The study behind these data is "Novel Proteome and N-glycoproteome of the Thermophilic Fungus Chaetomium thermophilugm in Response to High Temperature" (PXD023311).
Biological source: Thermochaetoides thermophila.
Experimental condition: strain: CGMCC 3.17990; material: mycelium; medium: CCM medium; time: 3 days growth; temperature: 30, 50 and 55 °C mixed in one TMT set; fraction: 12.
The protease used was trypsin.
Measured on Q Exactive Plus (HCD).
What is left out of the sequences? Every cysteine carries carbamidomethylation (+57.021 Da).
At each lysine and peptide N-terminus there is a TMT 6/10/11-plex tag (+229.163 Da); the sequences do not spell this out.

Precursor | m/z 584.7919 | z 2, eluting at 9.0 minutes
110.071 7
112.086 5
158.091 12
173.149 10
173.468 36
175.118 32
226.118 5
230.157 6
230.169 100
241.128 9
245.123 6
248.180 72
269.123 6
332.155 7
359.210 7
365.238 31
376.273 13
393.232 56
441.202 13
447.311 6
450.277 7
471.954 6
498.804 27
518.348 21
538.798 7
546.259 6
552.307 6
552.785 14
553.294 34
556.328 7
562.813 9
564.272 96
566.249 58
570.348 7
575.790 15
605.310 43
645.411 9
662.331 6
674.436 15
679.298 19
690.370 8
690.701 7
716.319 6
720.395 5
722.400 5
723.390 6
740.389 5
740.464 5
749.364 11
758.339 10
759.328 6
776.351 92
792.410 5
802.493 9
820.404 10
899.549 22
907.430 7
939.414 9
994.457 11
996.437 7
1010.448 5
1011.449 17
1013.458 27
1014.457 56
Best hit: YPN[+0.9840]GSASSR (high)
Chemical formula: C46[13C]4H78N13[15N]O18
Precursor error: -2.6 ppm
Matched intensity: 49%
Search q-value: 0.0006
From protein: non-specific serine/threonine protein kinase (CTHT_0023350, G0S4S4)
Precursor neutral mass: 1167.569 Da
Peak identities:
230.169  intact tag
564.272  y6
776.351  y8
393.232  b1
605.310  b3
175.118  y1
365.238  a1
679.298  y7
575.790  parent-H2O 2+
158.091  y1-NH3
749.364  b5
994.457  b8
758.339  y8-H2O
820.404  b6
907.430  b7
332.155  y3-NH3
662.331  b4
245.123  y2-NH3
759.328  y8-NH3
546.259  y6-H2O
112.086  immonium R-NH3
792.410  a6